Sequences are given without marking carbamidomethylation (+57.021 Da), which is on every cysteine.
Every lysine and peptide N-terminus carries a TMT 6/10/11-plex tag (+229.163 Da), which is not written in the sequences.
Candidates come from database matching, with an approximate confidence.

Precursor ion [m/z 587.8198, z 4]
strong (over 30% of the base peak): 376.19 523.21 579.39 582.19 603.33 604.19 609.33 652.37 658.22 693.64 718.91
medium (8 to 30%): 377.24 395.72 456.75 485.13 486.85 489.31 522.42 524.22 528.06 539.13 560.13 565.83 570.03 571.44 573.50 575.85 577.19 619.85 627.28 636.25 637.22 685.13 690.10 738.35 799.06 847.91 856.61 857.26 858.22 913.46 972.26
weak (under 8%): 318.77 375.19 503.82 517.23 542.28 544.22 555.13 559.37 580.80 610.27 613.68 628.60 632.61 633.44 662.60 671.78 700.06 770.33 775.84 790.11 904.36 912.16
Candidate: M[Oxidation]SSTFIGNSTAIQELFK
Reliability: confident, 99%
Formula: C99[13C]8H172N22[15N]2O32S
Calculated mass: 2347.2499 Da
Error: +0.1 ppm
Matched intensity: 32%
Backbone bonds with an ion: 7 of 16
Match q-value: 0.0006
Precursor neutral mass: 2347.250 Da
Residues the ladder does not order: M1-T4, F5-I6, G7-N8, S9-A11, I12-E14
Ion assignments:
318.77 y3++
376.19 y1
503.82 y6++
523.21 y2 or a3
542.28 b8++
627.28 b10-H2O++
633.44 y9++
636.25 y3 or b10++
652.37 b4
671.78 b11++
718.91 y11++
847.91 b14-H2O++
857.26 b14++
904.36 b15-H2O++
913.46 b15++

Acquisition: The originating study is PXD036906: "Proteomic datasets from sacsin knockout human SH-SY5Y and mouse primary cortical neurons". organism=Mus musculus. Cleaved with trypsin. Ion dissociation was performed by CID. Fragment masses are of low resolution, good to about 0.5 m/z.